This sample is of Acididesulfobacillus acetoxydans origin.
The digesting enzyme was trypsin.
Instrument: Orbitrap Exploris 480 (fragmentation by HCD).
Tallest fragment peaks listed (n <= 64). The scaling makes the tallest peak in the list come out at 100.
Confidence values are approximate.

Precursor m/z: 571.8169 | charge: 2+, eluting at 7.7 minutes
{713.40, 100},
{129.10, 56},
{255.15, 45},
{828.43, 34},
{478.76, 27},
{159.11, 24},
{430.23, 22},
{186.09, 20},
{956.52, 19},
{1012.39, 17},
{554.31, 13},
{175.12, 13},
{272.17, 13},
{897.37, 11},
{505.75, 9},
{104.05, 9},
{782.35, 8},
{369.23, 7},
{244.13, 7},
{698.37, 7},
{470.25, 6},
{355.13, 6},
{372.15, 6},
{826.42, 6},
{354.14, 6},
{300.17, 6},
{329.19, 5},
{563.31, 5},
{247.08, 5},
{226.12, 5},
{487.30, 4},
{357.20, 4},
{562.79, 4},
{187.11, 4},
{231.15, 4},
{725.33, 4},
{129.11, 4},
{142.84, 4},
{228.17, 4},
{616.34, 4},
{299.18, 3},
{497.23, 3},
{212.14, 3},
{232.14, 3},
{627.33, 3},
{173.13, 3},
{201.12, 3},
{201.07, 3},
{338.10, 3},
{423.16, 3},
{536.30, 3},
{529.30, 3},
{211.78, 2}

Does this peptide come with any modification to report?
None to report.

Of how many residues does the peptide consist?
Length: 10 residues.

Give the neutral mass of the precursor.
1141.619 Da [(m/z − 1.00728) × 2].

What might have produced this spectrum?
1) SVKDPEALQR (prob. 99%)

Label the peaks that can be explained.
y1 175.12, y4 487.30, y5 616.34, y6 713.40, y6^2+ 357.20, y7 828.43, y8 956.52, y8^2+ 478.76, b2 187.11, b4 430.23, y8-17^2+ 470.25, a2 159.11, parent-17^2+ 563.31, int(VK) 228.17, int(KD) 244.13, immonium R 129.11

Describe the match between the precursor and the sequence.
The m/z should be 571.8118 in theory, so the error is +8.8 ppm.